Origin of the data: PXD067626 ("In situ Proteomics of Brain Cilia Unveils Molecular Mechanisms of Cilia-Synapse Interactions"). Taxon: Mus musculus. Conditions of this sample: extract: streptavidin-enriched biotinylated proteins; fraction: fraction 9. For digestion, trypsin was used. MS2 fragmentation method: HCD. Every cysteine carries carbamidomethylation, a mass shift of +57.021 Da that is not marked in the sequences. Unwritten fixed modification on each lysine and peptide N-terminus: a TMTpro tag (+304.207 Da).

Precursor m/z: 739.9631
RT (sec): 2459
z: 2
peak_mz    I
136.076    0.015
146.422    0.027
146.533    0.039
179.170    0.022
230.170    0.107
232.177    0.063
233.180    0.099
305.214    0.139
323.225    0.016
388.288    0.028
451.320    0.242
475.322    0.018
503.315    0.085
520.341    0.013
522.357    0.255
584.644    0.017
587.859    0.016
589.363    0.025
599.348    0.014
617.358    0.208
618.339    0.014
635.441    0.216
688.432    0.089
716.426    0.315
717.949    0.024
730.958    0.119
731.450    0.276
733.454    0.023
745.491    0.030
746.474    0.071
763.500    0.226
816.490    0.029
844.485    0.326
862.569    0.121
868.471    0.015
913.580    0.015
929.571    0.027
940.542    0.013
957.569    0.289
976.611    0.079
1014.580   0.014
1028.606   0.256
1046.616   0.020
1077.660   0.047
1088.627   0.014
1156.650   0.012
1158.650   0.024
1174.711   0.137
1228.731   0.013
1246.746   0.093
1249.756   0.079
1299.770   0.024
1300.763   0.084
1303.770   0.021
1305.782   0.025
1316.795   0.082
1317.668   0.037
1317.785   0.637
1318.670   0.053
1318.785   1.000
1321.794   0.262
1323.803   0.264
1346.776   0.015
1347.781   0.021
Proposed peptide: PTNVQLAK, 99%
Modifications: only the fixed ones | Error: +0.2 ppm | Cleavages seen: 7 of 7 | Protein match: von Willebrand factor A domain-containing protein 8 (Vwa8, Q8CC88) | Protein's organism: Mus musculus | Order not shown by the fragments: none
Fragment ions:
451.320 → y1
522.357 → y2
635.441 → y3
763.500 → y4
862.569 → y5
976.611 → y6
1077.660 → y7
503.315 → b2
617.358 → b3
716.426 → b4
844.485 → b5
957.569 → b6
1028.606 → b7
745.491 → y4-H2O
746.474 → y4-NH3
599.348 → b3-H2O
940.542 → b6-NH3
475.322 → a2
589.363 → a3
688.432 → a4
816.490 → a5
929.571 → a6
730.958 → precursor-H2O++
731.450 → precursor-NH3++
305.214 → intact tag